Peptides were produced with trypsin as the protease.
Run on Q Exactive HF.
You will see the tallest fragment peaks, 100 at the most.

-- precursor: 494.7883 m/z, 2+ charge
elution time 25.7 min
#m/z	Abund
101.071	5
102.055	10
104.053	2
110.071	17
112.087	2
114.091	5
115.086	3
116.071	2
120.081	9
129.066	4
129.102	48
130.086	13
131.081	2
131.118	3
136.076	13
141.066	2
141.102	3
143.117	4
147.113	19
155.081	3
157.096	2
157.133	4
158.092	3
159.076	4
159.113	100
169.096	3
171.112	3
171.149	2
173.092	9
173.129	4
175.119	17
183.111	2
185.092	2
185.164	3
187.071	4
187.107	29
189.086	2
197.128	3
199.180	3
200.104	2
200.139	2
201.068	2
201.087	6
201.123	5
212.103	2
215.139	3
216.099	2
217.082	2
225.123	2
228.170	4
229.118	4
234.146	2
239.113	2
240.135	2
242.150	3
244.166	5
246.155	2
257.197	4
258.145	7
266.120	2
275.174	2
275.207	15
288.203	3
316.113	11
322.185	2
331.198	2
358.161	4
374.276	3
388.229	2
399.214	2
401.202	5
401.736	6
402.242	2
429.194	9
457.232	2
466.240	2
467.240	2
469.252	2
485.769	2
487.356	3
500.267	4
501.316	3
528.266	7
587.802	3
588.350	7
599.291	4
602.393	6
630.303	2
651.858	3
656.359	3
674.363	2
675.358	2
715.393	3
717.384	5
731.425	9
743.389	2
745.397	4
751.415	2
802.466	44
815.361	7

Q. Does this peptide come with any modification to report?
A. No, none to report.

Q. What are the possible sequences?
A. SVAEDLVKK
Match confidence: 99%

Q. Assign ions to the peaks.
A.
Imm-E	102.055
y1-H2O	129.102
y1-NH3	130.086
int(VA-CO)	143.117
y1	147.113
a2	159.113
b2-H2O	169.096
int(VA)	171.112
int(AE-CO)	173.092
b2	187.107
int(AE)	201.087
int(DL-CO)	201.123
int(VK)	228.170
int(DL)	229.118
b3-H2O	240.135
y2-H2O	257.197
b3	258.145
y2	275.207
int(AED)	316.113
int(EDL)	358.161
y3	374.276
y7^2	401.736
int(AEDL)	429.194
int(EDLV)	457.232
y4	487.356
y6	731.425
y7	802.466

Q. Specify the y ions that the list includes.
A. y1, y2, y3, y4, y6 and y7.

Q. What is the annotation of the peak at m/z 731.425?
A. The identity of the m/z 731.425 peak is y6: the last 6 residues (EDLVKK), charge 1+.

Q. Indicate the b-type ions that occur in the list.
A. b2 and b3.

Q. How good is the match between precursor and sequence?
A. +2.0 ppm, based on a calculated m/z of 494.7873.